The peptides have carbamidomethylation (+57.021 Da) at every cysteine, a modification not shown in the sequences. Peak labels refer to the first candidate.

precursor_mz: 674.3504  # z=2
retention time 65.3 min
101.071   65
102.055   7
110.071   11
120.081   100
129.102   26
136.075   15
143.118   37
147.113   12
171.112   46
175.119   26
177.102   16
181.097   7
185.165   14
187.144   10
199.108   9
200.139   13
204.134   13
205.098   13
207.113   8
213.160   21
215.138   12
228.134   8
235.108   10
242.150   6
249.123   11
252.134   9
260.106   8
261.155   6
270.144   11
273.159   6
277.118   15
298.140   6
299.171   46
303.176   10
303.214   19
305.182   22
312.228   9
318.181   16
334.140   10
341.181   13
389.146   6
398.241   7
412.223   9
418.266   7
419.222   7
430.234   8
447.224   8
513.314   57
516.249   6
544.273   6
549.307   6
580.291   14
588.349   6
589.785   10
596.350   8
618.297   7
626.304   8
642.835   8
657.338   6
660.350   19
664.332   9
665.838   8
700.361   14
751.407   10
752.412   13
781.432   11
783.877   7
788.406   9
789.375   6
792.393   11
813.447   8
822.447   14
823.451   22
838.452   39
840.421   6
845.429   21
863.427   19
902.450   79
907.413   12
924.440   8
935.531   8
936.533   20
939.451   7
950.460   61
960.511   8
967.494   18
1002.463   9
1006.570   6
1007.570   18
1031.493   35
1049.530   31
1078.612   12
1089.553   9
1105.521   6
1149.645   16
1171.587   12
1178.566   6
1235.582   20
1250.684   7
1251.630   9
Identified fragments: 101.071 Imm-Q; 129.102 y1-H2O; 143.118 a2; 147.113 y1; 171.112 b2; 204.134 y2; 299.171 b3; 305.182 y3; 398.241 b4; 418.266 y4; 549.307 y5; 580.291 y11-H2O++; 664.332 y6; 665.838 prec-NH3++; 792.393 y7; 863.427 y8; 950.460 y9; 1049.530 y10
Possible identities:
1. GLQVSAQDMITGK (0.99)
Modified residues: none | Formula: C56H98N16O20S | Explained intensity: 28% | Cleavages seen: 11 of 12 | Neutral mass: 1346.686 Da | Order not fixed by the main ion series: G1-L2
Probable second peptide in the scan: IGFEGGQM(ox)PIQR (2+, m/z 674.84): 175.119 y1; 303.176 y2; 318.181 b3; 447.224 b4; 513.314 y4; 660.350 y5; 788.406 y6; 845.429 y7; 902.450 y8; 1031.493 y9; 1178.566 y10; 1235.582 y11

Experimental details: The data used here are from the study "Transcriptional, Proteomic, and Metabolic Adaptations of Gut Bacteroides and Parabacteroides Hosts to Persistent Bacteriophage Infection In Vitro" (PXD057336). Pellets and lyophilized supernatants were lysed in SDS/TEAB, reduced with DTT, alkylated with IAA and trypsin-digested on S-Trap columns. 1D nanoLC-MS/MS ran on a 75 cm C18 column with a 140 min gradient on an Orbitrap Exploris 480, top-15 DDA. Enzyme: trypsin. Mass spectrometer: Orbitrap Exploris 480. Fragmentation method: HCD.